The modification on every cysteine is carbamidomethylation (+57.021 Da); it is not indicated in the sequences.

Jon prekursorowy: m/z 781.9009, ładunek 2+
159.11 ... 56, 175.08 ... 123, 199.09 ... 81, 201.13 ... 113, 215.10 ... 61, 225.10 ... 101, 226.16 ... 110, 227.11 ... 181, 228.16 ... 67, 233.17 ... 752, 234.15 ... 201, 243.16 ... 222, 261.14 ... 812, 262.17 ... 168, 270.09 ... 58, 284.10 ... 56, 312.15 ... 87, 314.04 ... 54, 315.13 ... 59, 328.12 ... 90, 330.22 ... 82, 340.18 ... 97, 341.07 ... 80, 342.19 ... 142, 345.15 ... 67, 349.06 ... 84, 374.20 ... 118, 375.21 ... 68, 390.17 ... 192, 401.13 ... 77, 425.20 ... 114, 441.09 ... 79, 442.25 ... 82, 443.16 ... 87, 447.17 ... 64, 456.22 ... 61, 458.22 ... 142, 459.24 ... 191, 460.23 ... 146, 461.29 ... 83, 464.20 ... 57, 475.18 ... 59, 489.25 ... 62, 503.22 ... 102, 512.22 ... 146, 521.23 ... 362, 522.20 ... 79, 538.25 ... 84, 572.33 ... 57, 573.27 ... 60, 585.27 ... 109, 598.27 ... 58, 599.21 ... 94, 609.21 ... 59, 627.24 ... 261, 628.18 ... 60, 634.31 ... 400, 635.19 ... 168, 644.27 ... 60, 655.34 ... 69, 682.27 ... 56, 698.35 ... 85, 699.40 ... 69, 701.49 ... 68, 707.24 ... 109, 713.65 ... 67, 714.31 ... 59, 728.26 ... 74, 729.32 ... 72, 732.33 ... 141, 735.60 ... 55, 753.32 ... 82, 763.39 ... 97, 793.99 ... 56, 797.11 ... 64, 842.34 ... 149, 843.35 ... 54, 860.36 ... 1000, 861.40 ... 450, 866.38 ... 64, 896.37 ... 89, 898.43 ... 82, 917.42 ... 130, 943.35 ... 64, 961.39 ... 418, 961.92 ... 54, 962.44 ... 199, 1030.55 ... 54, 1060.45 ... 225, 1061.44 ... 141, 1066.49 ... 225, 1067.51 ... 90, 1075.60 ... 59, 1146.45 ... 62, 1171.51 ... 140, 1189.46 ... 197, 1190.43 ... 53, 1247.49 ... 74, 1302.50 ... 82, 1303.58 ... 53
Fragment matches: 233.17 a2, 234.15 y2, 243.16 b2-H2O, 261.14 b2, 349.06 y3, 374.20 b3, 447.17 y4-NH3, 464.20 y4, 475.18 a4, 503.22 b4, 521.23 y5, 522.20 y5 M+1, 634.31 y6, 635.19 y6 M+1, 763.39 y7, 842.34 y8-H2O, 860.36 y8, 861.40 y8 M+1, 943.35 y9-H2O, 961.39 y9, 1060.45 y10, 1061.44 y10 M+1, 1171.51 y11-H2O, 1189.46 y11, 1190.43 y11 M+1, 1302.50 y12, 1303.58 y12 M+1
Match: IFLEVTPELGDDSK
Reliability: very strong
Could also be: -
PTMs: none | Formula: C70H111N15O25 | Monoisotopic mass: 1561.7876 Da | Error: -0.2 ppm | Bonds covered: 11 of 13 | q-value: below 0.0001 | Protein match: Zinc metalloprotease (Tery_3268, Q10ZE4) | Location: 193-206 | Precursor neutral mass: 1561.787 Da | Residues whose order the peaks leave open: I1-F2, S13-K14

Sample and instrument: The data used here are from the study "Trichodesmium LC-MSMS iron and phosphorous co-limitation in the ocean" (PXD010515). Sample: Trichodesmium erythraeum IMS101. Sample details: strain: IMS101. The sample was digested using trypsin. Run on Orbitrap Fusion. The fragment scans are low resolution (about ±0.5 m/z).